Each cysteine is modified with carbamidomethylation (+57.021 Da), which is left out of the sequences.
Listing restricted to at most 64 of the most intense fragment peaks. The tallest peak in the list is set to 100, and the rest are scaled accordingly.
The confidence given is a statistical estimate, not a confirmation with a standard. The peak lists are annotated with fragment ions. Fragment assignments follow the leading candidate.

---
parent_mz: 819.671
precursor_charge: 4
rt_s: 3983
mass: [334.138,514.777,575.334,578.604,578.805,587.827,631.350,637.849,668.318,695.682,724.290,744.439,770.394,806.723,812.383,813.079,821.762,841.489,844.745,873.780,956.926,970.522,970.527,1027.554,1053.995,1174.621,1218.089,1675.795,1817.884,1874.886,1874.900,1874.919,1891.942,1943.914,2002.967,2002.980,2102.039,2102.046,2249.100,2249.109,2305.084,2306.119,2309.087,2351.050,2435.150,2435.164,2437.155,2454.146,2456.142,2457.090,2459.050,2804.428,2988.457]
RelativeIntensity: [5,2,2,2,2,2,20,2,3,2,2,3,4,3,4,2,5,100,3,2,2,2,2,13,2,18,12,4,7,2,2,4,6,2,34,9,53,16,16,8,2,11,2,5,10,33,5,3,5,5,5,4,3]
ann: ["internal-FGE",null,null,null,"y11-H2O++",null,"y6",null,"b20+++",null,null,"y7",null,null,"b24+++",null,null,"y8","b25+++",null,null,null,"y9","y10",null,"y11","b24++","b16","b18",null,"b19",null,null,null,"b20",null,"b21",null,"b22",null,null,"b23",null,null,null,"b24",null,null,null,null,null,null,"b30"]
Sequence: ATGVYPHAIYDQSKSGAAGQVFGEPIGAQSLR, 0.90
Protein match: Internal (Core) protein (A0A6M4B765)
Location: 437-468
Measured neutral mass: 3274.655 Da

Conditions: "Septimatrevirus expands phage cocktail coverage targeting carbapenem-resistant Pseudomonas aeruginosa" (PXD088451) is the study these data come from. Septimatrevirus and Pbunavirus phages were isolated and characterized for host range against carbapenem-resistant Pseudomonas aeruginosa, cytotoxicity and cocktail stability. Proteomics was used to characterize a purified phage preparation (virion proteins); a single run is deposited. Protease: trypsin. The instrument used was timsTOF HT.